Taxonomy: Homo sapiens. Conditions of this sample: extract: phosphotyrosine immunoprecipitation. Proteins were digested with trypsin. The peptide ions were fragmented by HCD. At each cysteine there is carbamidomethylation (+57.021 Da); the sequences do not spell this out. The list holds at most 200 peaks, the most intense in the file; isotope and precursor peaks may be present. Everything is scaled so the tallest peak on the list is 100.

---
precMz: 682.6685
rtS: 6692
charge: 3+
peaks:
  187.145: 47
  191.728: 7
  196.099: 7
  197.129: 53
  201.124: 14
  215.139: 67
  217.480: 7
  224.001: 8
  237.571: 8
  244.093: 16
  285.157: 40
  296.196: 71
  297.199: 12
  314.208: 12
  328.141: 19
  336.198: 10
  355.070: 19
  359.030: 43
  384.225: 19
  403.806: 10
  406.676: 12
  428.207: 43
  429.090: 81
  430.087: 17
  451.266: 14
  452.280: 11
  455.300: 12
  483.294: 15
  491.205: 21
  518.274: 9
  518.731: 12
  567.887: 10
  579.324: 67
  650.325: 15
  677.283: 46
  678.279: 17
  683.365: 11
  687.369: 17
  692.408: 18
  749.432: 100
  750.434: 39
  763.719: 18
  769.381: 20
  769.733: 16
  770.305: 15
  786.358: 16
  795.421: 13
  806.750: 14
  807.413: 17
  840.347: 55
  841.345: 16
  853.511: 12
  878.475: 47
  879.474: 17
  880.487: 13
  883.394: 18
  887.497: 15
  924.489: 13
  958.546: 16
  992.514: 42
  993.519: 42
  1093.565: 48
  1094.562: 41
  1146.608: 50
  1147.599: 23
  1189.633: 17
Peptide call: (carb)-HFYWYLTNEGIQYLR
Certainty: 99%
Theoretical neutral mass: 2044.9795 Da; Precursor mass error: +2.0 ppm; Backbone bonds with an ion: 11 of 14; From protein: Small ribosomal subunit protein eS10 (RPS10, P46783); Location: 66-80; Protein's organism: Homo sapiens; Observed mass: 2044.984 Da; Order not shown by the fragments: H1-F2, Y13-R15
Labelled peaks:
451.266  y3
579.324  y4
692.408  y5
749.432  y6
878.475  y7
992.514  y8
1093.565  y9
328.141  b2
491.205  b3
677.283  b4
840.347  b5
1189.633  y10-NH3
750.434  y6 M+1
841.345  b5 M+1
879.474  y7 M+1
993.519  y8 M+1
1094.562  y9 M+1